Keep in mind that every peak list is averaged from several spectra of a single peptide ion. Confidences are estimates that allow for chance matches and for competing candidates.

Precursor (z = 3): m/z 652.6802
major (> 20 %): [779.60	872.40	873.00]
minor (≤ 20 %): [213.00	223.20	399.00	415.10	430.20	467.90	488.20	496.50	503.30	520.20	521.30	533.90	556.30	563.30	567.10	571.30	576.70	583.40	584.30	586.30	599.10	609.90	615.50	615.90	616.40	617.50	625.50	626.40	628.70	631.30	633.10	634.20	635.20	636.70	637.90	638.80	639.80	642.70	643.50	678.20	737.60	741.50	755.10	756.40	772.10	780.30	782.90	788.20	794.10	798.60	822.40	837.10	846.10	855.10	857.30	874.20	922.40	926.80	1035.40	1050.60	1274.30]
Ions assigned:
y9++ 556.30
y13++ 779.60
y14++ 837.10
y15++ 872.40
y16++ 922.40
b2+ 213.00
b11++ 609.90
b14-H2O++ 782.90
Putative peptide: LVADPSVYEMLHNIQVK (confident)
Formula: C88H142N22O26S; Theoretical neutral mass: 1955.0186 Da; Matched intensity: 43%; Species: Schizosaccharomyces pombe

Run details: Biological source: Schizosaccharomyces pombe. Precursor fragmentation: CID. Fragment masses are of low resolution, good to about 0.5 m/z.